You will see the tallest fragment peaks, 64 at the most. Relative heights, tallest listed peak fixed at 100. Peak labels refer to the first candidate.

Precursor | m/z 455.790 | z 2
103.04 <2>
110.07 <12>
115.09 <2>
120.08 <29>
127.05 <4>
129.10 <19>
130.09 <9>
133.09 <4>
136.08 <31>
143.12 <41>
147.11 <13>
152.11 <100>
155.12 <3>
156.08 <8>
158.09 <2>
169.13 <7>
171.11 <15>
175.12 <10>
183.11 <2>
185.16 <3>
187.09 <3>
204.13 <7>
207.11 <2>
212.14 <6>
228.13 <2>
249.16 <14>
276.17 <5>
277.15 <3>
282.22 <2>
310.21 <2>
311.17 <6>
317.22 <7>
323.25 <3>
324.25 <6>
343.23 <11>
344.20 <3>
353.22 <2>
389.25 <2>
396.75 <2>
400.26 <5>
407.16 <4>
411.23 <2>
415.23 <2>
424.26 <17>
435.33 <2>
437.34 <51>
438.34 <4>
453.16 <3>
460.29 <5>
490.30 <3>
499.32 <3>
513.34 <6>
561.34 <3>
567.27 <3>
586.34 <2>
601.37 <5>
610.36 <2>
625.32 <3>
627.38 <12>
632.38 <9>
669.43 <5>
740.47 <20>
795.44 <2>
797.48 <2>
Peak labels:
a2: 143.12
y6: 740.47
y1-H2O: 129.10
internal LNK(+68.03): 424.26
b2: 171.11
y1: 147.11
y5: 627.38
y1-NH3: 130.09
y3: 317.22
y2: 204.13
y4: 513.34
y5-NH3: 610.36
Assignment: AVLNK(+68.03)LGK
Match probability: 99%
Alternatives: nothing close
PTMs: crotonylation on K5 | Chemical formula: C42H75N11O11 | Calculated mass: 909.5648 Da | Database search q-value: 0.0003 | Organism: Escherichia coli

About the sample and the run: The sample originates from Escherichia coli. Whole-cell protein digested with trypsin; crotonyl-lysine peptides enriched with anti-crotonyl resin; nanoLC on a 15 cm C18 column with a 40 min gradient; NSI Q Exactive Plus MS/MS. Sample conditions: material: whole-cell protein; genotype: wild type; extract: crotonyl-lysine peptide enrichment. enzyme=trypsin. Method used for fragmentation: HCD.